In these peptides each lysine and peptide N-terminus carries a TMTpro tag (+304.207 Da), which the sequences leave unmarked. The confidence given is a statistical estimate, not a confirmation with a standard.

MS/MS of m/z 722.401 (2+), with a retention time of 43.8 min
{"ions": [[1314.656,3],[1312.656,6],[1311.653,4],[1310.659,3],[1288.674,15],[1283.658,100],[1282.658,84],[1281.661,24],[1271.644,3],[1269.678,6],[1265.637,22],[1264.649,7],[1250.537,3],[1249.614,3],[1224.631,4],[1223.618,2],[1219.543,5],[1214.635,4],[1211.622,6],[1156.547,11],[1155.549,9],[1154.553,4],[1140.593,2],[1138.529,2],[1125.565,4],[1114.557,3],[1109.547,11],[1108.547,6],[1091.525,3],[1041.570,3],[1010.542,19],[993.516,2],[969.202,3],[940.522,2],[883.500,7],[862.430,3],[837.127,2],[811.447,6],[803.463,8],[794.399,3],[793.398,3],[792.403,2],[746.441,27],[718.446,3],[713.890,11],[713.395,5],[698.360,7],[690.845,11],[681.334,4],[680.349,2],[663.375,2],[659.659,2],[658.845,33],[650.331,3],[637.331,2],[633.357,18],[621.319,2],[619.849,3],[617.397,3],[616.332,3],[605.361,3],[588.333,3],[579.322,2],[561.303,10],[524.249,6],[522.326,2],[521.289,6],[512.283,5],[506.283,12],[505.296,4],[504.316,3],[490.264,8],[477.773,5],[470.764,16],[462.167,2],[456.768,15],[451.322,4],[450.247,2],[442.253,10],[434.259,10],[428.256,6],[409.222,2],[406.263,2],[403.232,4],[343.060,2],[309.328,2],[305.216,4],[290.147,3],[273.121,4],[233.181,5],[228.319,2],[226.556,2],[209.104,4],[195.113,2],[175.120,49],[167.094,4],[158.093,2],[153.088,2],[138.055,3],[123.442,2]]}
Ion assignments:
m/z 158.093: y_1-NH3
m/z 175.120: y_1
m/z 273.121: y_2-NH3
m/z 290.147: y_2
m/z 305.216: tag ion
m/z 403.232: y_3
m/z 406.263: a_1
m/z 409.222: internal LHAS
m/z 434.259: b_1
m/z 442.253: b_5++
m/z 450.247: internal AQLH
m/z 477.773: b_6++
m/z 490.264: y_4
m/z 505.296: b_2
m/z 512.283: b_7-H2O++
m/z 521.289: b_7++
m/z 561.303: y_5
m/z 605.361: a_3
m/z 616.332: b_3-NH3
m/z 633.357: b_3
m/z 680.349: y_6-H2O
m/z 681.334: y_6-NH3
m/z 698.360: y_6
m/z 713.395: precursor-H2O++
m/z 713.890: precursor-NH3++
m/z 718.446: a_4
m/z 746.441: b_4
m/z 811.447: y_7
m/z 883.500: b_5
m/z 993.516: y_9-NH3
m/z 1010.542: y_9
m/z 1041.570: b_7
m/z 1269.678: b_9
Matches:
- EAQLHASLDR (very high, 99%)
Modified residues: only the fixed ones; Chemical formula: C55[13C]7H103N17[15N]2O20; Theoretical neutral mass: 1442.7802 Da; Intensity explained: 32%; Cleavages seen: 9 of 9; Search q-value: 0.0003; From protein: Coiled-coil domain-containing protein 177 (Ccdc177, Q3UHB8); Position in protein: 696-705; Organism: Mus musculus; Residues whose order the peaks leave open: none

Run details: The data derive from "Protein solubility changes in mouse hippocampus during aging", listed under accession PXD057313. The specimen is from Mus musculus. Hippocampal tissue fractions run on short gels, in-gel trypsin digestion, TMT18-plex labelling, pooled, basic pH RP fractionation, nano C18 90 min gradient LC-MS/MS on Orbitrap Exploris 480, data-dependent HCD. Conditions of this sample: run type: fraction series; material: hippocampus; fraction: 27. The digesting enzyme was trypsin. How were the spectra acquired? On Orbitrap Exploris 480, using HCD.